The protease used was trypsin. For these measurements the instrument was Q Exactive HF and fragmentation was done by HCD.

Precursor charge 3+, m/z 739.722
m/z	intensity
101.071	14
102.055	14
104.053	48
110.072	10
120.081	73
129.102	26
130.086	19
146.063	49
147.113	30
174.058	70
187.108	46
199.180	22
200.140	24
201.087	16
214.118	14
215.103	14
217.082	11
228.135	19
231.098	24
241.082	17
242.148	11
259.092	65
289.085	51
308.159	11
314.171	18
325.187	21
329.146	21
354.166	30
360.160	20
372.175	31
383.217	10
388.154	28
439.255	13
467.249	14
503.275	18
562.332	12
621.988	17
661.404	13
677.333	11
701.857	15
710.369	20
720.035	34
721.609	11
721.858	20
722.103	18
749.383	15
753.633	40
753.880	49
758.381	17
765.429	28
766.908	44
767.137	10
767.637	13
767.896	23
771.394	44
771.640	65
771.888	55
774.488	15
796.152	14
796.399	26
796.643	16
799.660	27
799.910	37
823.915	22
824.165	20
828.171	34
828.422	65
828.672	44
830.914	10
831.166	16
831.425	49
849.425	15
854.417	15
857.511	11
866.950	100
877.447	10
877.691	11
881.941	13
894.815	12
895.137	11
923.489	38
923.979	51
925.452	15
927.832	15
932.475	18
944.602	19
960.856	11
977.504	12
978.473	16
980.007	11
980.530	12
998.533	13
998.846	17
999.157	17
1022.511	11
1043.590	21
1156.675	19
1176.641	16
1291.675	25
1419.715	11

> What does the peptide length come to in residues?
The peptide has 20 residues.

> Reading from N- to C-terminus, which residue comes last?
Residue: lysine (K).

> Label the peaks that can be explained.
ion	m/z
y16(2+)	866.950
b2	259.092
y15(2+)	831.425
y14(2+)	766.908
y17(2+)	923.489
b3	372.175
y1	147.113
b3-H2O	354.166
y1-H2O	129.102
y12	1291.675
a2	231.098
y13(2+)	710.369
y9	944.602
y1-NH3	130.086
IAE internal	314.171
b2-H2O	241.082
y11	1176.641
y13-NH3(2+)	701.857
y7	774.488
b4-H2O	467.249
a1	102.055
imm Q	101.071
y6	661.404
y5	562.332
y13	1419.715

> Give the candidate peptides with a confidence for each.
EELIAELQDCEGLIVRSATK
Confidence in the match: firm